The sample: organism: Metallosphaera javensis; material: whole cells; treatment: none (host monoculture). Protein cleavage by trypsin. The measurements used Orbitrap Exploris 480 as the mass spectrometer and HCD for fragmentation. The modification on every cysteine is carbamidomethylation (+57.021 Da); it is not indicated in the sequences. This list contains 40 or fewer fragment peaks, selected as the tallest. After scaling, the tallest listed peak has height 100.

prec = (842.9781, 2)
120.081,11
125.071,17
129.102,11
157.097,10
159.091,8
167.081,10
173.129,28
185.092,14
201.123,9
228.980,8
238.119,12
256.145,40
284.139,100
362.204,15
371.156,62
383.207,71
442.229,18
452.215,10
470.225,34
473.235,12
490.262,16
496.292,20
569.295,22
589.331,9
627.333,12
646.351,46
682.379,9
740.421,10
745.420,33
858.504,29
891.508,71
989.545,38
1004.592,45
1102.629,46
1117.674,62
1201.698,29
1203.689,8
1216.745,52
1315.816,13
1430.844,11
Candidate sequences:
* SIPWVIMLVGVQGTGK (confidence 0.99)
Modified residues: none; Formula: C78H129N19O20S; Theoretical neutral mass: 1683.9382 Da; Mass error: +2.0 ppm; Intensity explained: 41%; Precursor neutral mass: 1683.942 Da
Matched peaks:
mz,ion
129.102,y1-H2O
159.091,immonium W
173.129,a2
201.123,b2
362.204,y4
383.207,int PWV
473.235,y5-NH3
490.262,y5
496.292,int IPWV
589.331,y6
627.333,int PWVIM
646.351,y7
740.421,int PWVIML
745.420,y8
858.504,y9
989.545,y10
1102.629,y11
1201.698,y12